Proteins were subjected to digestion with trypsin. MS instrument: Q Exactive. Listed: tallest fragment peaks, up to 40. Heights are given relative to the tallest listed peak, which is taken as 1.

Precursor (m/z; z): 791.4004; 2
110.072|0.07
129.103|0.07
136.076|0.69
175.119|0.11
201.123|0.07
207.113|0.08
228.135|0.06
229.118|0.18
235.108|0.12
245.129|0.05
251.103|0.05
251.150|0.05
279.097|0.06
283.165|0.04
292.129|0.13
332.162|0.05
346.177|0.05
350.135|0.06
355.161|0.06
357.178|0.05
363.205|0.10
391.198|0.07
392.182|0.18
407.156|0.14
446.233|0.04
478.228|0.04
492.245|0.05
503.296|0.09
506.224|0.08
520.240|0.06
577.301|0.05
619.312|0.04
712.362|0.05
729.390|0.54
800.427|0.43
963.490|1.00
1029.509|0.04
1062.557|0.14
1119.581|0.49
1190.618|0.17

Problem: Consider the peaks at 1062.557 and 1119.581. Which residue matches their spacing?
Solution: Gap: 57.024 | Match: glycine (G) | Residue mass: 57.021

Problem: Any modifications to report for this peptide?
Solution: Modifications to report: none.

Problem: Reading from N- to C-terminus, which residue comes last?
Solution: Arginine, i.e. R.

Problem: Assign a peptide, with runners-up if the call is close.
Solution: LDYAGVYAPEQVTR (0.99)

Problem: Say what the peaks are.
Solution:
136.076 imm. Y
175.119 y(1)
201.123 a(2)
207.113 int. YA-CO
228.135 int. QV
229.118 b(2)
235.108 int. YA
251.103 int. DY-CO
279.097 int. DY
292.129 int. YAG
332.162 int. YAP
350.135 int. DYA
355.161 int. PEQ
357.178 int. EQV
391.198 int. YAGV
392.182 b(3)
407.156 int. DYAG
492.245 a(5)
503.296 y(4)
520.240 b(5)
619.312 b(6)
712.362 y(6)-NH3
729.390 y(6)
800.427 y(7)
963.490 y(8)
1062.557 y(9)
1119.581 y(10)
1190.618 y(11)

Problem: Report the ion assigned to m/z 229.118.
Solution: Identity of m/z 229.118: b(2) - the first 2 residues (LD), charge 1+.

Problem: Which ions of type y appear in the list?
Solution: y1, y4, y6, y7, y8, y9, y10 and y11.

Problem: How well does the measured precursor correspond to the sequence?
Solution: Referenced to the computed m/z of 791.3990, the error is +1.8 ppm.

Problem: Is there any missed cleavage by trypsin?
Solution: It has none.